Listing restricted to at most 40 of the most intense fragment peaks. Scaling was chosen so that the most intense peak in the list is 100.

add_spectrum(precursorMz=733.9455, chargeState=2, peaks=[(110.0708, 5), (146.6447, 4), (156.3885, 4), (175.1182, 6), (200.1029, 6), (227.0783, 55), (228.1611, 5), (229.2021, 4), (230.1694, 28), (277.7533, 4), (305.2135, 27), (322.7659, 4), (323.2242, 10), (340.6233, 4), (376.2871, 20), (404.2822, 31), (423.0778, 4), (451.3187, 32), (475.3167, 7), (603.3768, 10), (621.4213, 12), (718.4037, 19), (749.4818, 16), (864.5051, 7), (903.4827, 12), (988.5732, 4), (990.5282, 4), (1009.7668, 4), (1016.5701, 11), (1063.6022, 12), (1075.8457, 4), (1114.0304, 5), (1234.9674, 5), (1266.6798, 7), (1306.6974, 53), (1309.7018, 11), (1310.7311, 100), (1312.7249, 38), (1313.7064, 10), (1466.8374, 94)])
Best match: [TMTpro]-VAQDQGIK[TMTpro]
Match confidence: 99%
Runners-up: none
Mods: a TMTpro tag on the N-terminus and a TMTpro tag on K8 | Theoretical neutral mass: 1465.8750 Da | Residues whose order the peaks leave open: none
Marked peaks: 451.3187 y1, 404.2822 b1, 305.2135 whole tag, 376.2871 a1, 718.4037 b4, 749.4818 y4, 621.4213 y3, 903.4827 b6, 1063.6022 y7, 1016.5701 b7, 603.3768 b3, 864.5051 y5, 475.3167 b2, 988.5732 a7

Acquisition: The enzyme used for digestion was trypsin. Analysis was carried out on Orbitrap Exploris 480. The software merged each recognised isotope cluster into one peak at charge 1.